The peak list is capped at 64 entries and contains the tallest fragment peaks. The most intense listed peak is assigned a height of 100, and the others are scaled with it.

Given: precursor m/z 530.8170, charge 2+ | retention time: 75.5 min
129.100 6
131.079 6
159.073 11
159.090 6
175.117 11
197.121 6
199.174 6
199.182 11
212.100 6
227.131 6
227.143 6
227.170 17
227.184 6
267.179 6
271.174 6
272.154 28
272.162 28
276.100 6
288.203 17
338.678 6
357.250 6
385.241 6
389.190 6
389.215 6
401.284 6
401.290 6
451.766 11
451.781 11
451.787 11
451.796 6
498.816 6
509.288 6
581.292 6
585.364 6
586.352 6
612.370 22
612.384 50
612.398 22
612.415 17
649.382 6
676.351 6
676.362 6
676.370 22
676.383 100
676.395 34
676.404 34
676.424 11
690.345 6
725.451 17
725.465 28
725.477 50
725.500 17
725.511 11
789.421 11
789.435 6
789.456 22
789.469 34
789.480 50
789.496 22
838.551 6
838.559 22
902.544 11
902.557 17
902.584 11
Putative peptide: SALIM[Oxidation]QLLR
Confidence in the match: very high
Not ruled out: none close
PTMs: oxidation on M5
Chemical formula: C46H85N13O13S
Bonds covered: 6 of 8
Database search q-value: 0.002
Protein match: 14-3-3-like protein (erb14, Q7X7A7)
Residues: 221-229
Organism: Chlamydomonas reinhardtii
Peptide ends: one end was not made by the enzyme
Residues whose order the peaks leave open: S1-A2, M5-Q6
What each peak is: y(1) = 175.117, y(2) = 288.203, y(3) = 401.290, y(5) = 676.383, y(6) = 789.469, y(7) = 902.544, y(7)++ = 451.781, b(3) = 272.162, b(4) = 385.241, y(2)-NH3 = 271.174, y(5)-CH4SO = 612.384, y(6)-CH4SO = 725.465, y(7)-CH4SO = 838.551, a(2) = 131.079, a(4) = 357.250, precursor-CH4SO++ = 498.816, int(IM[Oxidation]Q) = 389.190

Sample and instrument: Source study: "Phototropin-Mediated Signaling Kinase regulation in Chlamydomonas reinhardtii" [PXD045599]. Organism(s): Chlamydomonas reinhardtii. Phosphoproteomics of Chlamydomonas reinhardtii wild type and phototropin mutant cells to find kinases in the phototropin signaling pathway. Cells were dark acclimated and then exposed to blue light. Protease: trypsin. Note that the instrument was TripleTOF 5600.